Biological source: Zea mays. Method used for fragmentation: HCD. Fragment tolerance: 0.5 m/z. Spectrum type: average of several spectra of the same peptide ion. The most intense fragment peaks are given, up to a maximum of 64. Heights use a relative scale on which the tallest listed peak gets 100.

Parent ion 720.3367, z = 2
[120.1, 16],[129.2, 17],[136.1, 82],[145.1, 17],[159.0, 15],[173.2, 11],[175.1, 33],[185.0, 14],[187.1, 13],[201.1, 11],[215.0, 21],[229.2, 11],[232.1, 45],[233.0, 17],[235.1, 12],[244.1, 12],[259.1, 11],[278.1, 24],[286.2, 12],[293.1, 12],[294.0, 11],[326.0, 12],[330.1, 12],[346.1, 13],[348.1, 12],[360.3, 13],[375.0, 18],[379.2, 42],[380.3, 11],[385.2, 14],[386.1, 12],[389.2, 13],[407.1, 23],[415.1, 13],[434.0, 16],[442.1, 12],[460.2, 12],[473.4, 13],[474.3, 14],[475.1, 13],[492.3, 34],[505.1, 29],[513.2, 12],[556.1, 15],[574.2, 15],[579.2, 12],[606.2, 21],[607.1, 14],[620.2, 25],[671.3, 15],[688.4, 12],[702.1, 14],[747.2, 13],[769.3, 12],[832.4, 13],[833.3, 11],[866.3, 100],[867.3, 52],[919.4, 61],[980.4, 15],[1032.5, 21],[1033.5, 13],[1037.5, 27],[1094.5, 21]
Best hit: SGSGGGGNPYNIFGR
Estimated probability: 99%
Formula: C61H90N20O21
Calculated mass: 1438.6589 Da
Matched intensity: 51%
Stretches of unproven order: S1-G2, S3-G5, F13-G14
Peaks accounted for:
175.1 y1
379.2 y3
492.3 y4
606.2 y5
769.3 y6
866.3 y7
434.0 y7(2+)
980.4 y8
1037.5 y9
1094.5 y10
145.1 b2
346.1 b5
460.2 b7
574.2 b8
671.3 b9
474.3 y4-H2O
385.2 b6-H2O
442.1 b7-H2O
556.1 b8-H2O
232.1 y2 or b3
120.1 imm. F
136.1 imm. Y
380.3 y3 isotope
867.3 y7 isotope